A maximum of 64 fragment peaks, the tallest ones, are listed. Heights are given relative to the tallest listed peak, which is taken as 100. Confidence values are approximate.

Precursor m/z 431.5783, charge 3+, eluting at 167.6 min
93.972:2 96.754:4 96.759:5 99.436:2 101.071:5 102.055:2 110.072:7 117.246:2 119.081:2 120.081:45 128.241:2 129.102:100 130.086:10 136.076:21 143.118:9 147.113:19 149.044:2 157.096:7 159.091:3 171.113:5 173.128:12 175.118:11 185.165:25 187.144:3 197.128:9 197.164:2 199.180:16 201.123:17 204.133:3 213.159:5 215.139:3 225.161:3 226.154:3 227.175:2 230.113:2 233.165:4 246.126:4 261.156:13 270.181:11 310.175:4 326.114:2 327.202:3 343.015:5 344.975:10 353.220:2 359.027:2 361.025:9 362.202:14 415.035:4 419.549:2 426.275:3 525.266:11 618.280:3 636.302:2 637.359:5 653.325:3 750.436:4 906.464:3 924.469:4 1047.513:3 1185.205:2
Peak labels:
mz,ion
147.113,y1 +K
261.156,y2 +N
362.202,y3 +T
525.266,y4 +Y
653.325,y5 +Q
924.469,y8 +GLT
157.096,b2 +GV
270.181,b3 +I
426.275,b5 +VG
130.086,y1-17
636.302,y5-17
906.464,y8-18
129.102,a2
143.118,int. GL-28
171.113,int. GL
185.165,int. VI-28
187.144,int. LT-28
197.128,int. LT-18
213.159,int. VI
215.139,int. LT
230.113,int. TQ
101.071,imm(Q)
136.076,imm(Y)
Call: GVIVGLTQYTNK (confidence 99%)
Mods: none
Formula: C58H97N15O18
Calculated mass: 1291.7136 Da
Precursor error: -0.4 ppm
Bonds covered: 9 of 11
From protein: Probable glycerol kinase (TRIADDRAFT_20207, B3RIG4)
Neutral mass: 1291.713 Da
Residues whose order the peaks leave open: G1-V2, L6-T7

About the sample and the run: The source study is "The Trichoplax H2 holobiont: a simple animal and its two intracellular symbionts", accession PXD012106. The sample originates from Trichoplax sp. H2. Experimental condition: material: whole animals. Digest: trypsin. Run on Q Exactive, fragmented with HCD.